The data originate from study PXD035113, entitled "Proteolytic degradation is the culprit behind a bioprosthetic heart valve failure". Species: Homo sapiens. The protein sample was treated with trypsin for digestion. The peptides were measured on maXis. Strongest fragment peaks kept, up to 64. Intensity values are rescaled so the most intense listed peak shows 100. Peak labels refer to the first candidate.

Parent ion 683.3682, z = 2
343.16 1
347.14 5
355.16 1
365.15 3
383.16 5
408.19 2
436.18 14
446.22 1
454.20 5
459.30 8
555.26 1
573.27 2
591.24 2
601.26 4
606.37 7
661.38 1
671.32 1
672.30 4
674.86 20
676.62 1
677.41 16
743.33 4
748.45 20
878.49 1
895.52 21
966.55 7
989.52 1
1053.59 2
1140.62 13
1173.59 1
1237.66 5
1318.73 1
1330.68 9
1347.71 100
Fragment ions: {"y3": 459.30, "y4": 606.37, "y5": 677.41, "y6": 748.45, "y7": 895.52, "y8": 966.55, "y9": 1053.59, "y10": 1140.62, "y11": 1237.66, "y7-NH3": 878.49, "b4-NH3": 383.16, "b5-NH3": 454.20, "b6-NH3": 601.26, "b7-H2O": 671.32, "b7-NH3": 672.30, "b8-NH3": 743.33, "b11-H2O": 1173.59, "prec-NH3 2+": 674.86}
Potential peptides:
1. QPSSAFAAFVK[+57.0215]R, moderate, 70%
Measured neutral mass: 1364.722 Da